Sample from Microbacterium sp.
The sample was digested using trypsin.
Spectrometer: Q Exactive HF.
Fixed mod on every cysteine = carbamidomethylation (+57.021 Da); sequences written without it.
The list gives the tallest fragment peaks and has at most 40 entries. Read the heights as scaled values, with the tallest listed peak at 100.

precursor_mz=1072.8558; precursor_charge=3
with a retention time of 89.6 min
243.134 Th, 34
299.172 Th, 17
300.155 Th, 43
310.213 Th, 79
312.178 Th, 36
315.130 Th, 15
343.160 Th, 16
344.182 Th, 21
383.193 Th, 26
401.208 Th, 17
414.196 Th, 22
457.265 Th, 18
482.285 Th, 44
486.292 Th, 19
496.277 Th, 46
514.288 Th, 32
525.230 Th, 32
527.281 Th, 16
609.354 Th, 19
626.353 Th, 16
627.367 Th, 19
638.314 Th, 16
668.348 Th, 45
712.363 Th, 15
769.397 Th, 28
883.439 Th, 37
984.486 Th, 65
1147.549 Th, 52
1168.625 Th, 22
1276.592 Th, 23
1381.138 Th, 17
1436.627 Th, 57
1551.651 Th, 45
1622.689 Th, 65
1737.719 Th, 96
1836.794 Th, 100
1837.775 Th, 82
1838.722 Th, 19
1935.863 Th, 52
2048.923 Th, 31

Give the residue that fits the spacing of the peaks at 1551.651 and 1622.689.
The gap comes to 71.038. The residue that fits is alanine (A), residue mass 71.037.

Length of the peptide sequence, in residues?
Number of residues: 29.

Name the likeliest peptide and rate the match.
ITLEGLQAENVLVVDADCEYTNTGEGLHR (high, 99%)

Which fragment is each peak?
y2 (312.178), y4 (482.285), y6 (668.348), y7 (769.397), y8 (883.439), y9 (984.486), y10 (1147.549), y11 (1276.592), y12 (1436.627), y13 (1551.651), y14 (1622.689), y15 (1737.719), y16 (1836.794), y17 (1935.863), y18 (2048.923), b4 (457.265), b5 (514.288), b6 (627.367), b11 (1168.625), b3-H2O (310.213), b5-H2O (496.277), b6-H2O (609.354), a5 (486.292), internal LE (243.134), internal GLQ (299.172), internal LEG (300.155), internal AEN (315.130), internal ENV (343.160), internal TLE (344.182), internal AENV (414.196)